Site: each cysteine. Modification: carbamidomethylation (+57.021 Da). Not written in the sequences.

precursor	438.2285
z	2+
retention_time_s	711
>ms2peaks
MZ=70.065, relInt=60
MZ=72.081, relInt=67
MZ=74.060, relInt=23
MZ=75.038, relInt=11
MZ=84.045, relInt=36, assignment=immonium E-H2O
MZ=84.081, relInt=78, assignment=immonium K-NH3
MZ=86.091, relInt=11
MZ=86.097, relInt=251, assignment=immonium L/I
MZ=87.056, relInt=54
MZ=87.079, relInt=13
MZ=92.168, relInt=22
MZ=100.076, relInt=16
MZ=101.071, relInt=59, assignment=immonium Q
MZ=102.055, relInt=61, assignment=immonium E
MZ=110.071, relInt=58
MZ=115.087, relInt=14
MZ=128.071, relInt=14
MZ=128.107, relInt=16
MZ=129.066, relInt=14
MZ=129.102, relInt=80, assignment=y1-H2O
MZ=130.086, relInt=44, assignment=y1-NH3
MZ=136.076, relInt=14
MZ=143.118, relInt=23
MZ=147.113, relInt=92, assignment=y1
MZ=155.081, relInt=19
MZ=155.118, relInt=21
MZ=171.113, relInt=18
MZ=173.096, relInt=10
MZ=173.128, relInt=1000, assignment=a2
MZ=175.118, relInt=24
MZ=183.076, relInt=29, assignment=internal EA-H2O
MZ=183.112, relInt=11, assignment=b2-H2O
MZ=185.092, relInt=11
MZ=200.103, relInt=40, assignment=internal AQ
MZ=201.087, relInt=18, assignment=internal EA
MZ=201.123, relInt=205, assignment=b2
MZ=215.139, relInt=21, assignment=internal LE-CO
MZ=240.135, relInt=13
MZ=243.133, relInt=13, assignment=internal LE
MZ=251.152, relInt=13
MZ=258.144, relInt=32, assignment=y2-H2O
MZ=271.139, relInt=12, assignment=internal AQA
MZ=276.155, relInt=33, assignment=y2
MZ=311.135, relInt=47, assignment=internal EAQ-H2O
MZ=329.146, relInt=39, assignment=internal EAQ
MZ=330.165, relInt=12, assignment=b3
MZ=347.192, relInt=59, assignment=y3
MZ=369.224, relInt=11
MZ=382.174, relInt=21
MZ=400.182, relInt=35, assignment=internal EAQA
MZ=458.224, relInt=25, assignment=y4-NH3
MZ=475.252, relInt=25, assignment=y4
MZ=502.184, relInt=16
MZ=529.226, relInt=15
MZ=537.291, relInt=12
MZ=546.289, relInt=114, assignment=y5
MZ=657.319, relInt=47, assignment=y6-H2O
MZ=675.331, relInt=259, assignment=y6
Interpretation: SLEAQAEK
Match confidence: very high
PTMs: none
Molecular formula: C36H62N10O15
Calculated mass: 874.4396 Da
Matched intensity: 81%
Cleavages seen: 6 of 7
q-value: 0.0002
Observed mass: 874.442 Da

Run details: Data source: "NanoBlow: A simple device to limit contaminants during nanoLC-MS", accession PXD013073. The material is from Mus musculus. The sample: material: brain tryptic digest; dose: 500 ng peptide injected. The proteins were cleaved with trypsin. MS2 spectra: HCD, acquired on Q Exactive.